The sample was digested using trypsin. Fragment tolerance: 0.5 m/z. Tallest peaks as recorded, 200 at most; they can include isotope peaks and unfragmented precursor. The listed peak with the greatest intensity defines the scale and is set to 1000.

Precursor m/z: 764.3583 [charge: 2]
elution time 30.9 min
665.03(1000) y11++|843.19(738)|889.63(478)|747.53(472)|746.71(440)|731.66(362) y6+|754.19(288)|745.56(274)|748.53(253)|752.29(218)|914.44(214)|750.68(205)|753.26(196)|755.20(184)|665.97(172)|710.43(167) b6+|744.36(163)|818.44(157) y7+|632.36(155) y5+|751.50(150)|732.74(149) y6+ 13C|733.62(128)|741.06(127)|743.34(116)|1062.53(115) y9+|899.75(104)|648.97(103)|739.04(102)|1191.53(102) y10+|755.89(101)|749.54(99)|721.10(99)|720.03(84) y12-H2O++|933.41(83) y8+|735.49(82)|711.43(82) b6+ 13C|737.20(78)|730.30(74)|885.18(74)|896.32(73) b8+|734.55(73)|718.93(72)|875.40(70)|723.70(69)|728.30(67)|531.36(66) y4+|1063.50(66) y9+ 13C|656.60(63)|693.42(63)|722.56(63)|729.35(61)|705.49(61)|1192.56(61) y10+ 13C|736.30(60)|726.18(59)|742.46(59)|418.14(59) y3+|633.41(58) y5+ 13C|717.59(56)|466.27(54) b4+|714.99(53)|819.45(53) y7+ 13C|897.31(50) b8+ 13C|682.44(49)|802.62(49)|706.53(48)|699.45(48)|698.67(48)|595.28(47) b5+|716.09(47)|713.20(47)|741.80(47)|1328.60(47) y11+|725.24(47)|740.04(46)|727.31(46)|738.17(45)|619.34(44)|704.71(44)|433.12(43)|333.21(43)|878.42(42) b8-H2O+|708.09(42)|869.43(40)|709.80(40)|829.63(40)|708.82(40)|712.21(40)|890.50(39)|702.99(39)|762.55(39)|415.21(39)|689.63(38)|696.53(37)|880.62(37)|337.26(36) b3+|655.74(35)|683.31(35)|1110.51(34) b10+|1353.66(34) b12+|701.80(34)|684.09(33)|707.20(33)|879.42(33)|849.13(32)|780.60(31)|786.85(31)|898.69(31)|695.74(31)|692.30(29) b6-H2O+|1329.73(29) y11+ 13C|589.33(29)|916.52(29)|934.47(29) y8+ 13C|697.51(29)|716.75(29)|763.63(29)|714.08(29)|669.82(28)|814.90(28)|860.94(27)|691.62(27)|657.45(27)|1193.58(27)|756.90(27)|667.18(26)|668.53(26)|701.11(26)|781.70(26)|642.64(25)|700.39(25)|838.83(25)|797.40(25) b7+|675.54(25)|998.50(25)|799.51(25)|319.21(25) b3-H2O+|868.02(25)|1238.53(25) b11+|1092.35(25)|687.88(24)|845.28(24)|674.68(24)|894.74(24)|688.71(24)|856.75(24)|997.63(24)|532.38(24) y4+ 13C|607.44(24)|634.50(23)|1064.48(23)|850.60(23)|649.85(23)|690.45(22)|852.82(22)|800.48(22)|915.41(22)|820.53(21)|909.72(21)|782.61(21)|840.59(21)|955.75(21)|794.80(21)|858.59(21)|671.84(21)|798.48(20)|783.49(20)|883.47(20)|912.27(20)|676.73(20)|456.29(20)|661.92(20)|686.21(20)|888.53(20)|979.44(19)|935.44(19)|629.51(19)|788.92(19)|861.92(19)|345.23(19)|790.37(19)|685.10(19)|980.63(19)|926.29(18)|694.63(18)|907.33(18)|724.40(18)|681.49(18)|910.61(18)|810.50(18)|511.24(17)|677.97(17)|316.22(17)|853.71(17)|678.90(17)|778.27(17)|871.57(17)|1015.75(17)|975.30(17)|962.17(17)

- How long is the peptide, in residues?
  Residues: 13.

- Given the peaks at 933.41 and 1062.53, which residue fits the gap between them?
  The peaks are 129.12 apart, matching glutamate (E) with residue mass 129.04.

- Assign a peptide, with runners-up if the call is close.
  AQHEEDSVTLQDR (prob. 99%)

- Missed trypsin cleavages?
  It has none.

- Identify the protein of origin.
  Stress response regulator gls24 homolog (C4618_04265, A0A0H1T8Q7, Streptococcus agalactiae), residues 128 to 140 (shared; other genes: 1).

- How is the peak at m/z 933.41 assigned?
  The peak at m/z 933.41 comes from y8+, that is, the last 8 residues (DSVTLQDR), charge 1+.